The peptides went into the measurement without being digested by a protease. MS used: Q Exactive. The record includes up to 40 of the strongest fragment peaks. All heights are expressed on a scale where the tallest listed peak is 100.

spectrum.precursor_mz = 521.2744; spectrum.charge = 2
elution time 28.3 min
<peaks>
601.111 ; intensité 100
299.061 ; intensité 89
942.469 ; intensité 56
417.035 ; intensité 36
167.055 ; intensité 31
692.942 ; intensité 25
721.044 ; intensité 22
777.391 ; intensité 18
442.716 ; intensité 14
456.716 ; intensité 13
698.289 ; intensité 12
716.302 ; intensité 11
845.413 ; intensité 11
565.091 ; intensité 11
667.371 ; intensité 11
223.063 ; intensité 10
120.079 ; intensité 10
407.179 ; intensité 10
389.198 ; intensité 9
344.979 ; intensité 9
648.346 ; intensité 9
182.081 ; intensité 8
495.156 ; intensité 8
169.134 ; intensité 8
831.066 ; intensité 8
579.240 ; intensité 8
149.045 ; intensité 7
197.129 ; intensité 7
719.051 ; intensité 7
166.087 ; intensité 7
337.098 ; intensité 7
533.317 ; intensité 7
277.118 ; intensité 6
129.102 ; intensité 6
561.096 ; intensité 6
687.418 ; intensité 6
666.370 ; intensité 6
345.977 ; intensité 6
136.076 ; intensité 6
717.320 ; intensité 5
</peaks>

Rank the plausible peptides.
VPKAHVDEF
Estimated probability: 0.99
Alternative assignments: nothing close

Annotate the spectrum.
m/z 166.087: y1
m/z 717.320: y6
m/z 845.413: y7
m/z 942.469: y8
m/z 197.129: b2
m/z 533.317: b5
m/z 277.118: y2-H2O
m/z 169.134: a2
m/z 120.079: imm(F)

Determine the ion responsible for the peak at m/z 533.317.
The ion b5 accounts for m/z 533.317: the first 5 residues (VPKAH), charge 1+.

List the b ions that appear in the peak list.
b2 and b5.